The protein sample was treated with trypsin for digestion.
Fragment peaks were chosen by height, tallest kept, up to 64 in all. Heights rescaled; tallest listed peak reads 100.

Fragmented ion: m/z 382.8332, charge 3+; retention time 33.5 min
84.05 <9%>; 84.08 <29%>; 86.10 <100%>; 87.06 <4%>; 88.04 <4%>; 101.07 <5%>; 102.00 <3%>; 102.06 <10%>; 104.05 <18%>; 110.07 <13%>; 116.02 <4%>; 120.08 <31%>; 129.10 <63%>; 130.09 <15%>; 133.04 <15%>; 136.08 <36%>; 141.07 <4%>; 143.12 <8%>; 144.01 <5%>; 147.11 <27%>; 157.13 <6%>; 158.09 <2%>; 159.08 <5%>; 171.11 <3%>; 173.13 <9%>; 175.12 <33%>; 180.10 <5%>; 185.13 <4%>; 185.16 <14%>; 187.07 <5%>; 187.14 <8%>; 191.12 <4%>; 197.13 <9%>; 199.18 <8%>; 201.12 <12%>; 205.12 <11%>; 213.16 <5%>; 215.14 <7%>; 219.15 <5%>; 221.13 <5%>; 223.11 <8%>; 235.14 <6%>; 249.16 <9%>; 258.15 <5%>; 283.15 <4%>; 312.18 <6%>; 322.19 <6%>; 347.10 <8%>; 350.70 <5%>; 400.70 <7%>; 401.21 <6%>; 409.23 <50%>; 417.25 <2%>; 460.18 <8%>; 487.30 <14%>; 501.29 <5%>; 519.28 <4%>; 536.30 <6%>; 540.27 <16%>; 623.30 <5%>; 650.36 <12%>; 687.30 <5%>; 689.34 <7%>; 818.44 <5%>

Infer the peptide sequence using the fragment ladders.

Given a precursor m/z of 382.8332 and a charge of 3+, the neutral mass equals 1145.478 Da.

y fragments, read from the C-terminus, starting with one water and one proton (19.018):
y1 175.12: +156.10 = R
y2 312.18: +137.06 = H
y3 409.23: +97.05 = P
y4 540.27: +131.04 = M
y5 687.30: +147.03 = M(+15.99)
How far from the last y ion to MH+? 459.19 = a gap, left open

The b ions, taken from the N-terminus, build up from a proton (1.007):
b? 347.10: +346.09 = possibly C(+57.02) + W
b? 460.18: +113.08 = L/I

From these steps alone: {346.09}LM(+15.99)MPHR. Read L as L or I.

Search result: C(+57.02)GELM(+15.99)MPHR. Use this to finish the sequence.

C(+57.02)GE accounts for the 346.09 gap (calc. 346.095).
The whole peptide comes to 1145.478 Da, against 1145.478 measured.

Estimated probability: 98%
What each peak is: 84.05: imm E-18 | 86.10: imm L/I | 102.06: imm E | 104.05: imm M | 110.07: imm H | 133.04: a1 | 158.09: y1-17 | 175.12: y1 | 205.12: y3^2+ | 312.18: y2 | 347.10: b3 | 400.70: y6^2+ | 409.23: y3 | 460.18: b4 | 540.27: y4 | 623.30: y5-64 | 687.30: y5